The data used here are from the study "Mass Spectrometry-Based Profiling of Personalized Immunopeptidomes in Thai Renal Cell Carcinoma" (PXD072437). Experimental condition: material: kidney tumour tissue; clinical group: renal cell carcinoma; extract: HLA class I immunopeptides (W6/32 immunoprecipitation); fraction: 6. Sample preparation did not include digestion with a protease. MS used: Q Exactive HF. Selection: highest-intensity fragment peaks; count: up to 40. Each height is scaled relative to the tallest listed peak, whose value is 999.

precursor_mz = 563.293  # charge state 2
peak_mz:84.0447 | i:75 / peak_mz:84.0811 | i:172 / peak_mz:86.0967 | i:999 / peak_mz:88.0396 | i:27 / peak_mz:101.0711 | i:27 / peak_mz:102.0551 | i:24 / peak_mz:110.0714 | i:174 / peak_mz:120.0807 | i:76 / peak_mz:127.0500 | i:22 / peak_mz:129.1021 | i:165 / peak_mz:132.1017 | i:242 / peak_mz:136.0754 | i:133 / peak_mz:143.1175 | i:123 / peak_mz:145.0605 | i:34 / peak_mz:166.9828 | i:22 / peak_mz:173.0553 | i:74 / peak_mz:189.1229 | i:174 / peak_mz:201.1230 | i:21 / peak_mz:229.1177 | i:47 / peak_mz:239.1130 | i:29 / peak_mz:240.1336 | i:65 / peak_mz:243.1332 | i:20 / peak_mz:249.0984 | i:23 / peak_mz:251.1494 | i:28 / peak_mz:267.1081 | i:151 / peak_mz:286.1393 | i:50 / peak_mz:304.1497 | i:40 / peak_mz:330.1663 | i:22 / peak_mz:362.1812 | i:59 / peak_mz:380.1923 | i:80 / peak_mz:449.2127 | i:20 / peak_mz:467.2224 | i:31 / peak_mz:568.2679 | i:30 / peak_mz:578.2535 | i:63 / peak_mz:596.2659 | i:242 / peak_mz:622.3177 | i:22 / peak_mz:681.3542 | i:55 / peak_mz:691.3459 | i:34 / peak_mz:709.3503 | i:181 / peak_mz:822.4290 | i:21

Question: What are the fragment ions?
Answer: 132.1017 is y(1) +L, 189.1229 is y(2) +G, 304.1497 is y(3) +D, 267.1081 is b(2) +HE, 380.1923 is b(3) +I, 467.2224 is b(4) +S, 596.2659 is b(5) +E, 709.3503 is b(6) +I, 822.4290 is b(7) +I, 286.1393 is y(3)-18, 249.0984 is b(2)-18, 362.1812 is b(3)-18, 449.2127 is b(4)-18, 578.2535 is b(5)-18, 691.3459 is b(6)-18, 239.1130 is a(2), 568.2679 is a(5), 681.3542 is a(6), 145.0605 is internal-DG-28, 173.0553 is internal-DG, 201.1230 is internal-IS, 229.1177 is internal-ID, 243.1332 is internal-EI, 330.1663 is internal-EIS, 84.0447 is immonium E-18, 86.0967 is immonium L/I, 88.0396 is immonium D, 102.0551 is immonium E, 110.0714 is immonium H

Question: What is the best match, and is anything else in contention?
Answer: HEISEIIDGL
Certainty: almost certain
Alternative assignments: none